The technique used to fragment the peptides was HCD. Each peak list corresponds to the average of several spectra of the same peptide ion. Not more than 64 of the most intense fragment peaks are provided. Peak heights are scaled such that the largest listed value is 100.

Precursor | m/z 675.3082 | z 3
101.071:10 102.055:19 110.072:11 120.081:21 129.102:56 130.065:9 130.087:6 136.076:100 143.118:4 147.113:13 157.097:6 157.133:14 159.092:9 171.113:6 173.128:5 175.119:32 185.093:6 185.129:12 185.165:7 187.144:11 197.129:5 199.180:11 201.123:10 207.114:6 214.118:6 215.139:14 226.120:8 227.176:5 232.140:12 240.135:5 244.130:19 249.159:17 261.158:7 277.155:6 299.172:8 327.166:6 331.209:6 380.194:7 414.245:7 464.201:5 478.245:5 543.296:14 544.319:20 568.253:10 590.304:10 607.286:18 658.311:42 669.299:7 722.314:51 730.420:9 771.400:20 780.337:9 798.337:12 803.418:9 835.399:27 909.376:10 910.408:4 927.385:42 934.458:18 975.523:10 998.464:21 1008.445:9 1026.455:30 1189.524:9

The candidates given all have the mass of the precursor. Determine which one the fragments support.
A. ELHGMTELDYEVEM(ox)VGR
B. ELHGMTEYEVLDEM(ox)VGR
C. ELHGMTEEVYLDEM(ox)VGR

Answer: C
Matching the b and y ions to the spectrum gives 13 for A, 13 for B and 16 for C.

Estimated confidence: 0.99
Marked peaks: 175.119 y1 +R; 232.140 y2 +G; 331.209 y3 +V; 478.245 y4 +M(ox); 607.286 y5 +E; 722.314 y6 +D; 835.399 y7 +L; 998.464 y8 +Y; 380.194 b3 +ELH; 568.253 b5 +GM; 669.299 b6 +T; 798.337 b7 +E; 927.385 b8 +E; 464.201 b8++; 1026.455 b9 +V; 1189.524 b10 +Y; 414.245 y4-CH4SO; 543.296 y5-CH4SO; 658.311 y6-CH4SO; 771.400 y7-CH4SO; 934.458 y8-CH4SO; 780.337 b7-H2O; 909.376 b8-H2O; 1008.445 b9-H2O; 102.055 a1; 215.139 a2; 129.102 VG-CO internal; 157.097 VG internal; 249.159 YL-CO internal; 277.155 YL internal; 110.072 imm. H; 136.076 imm. Y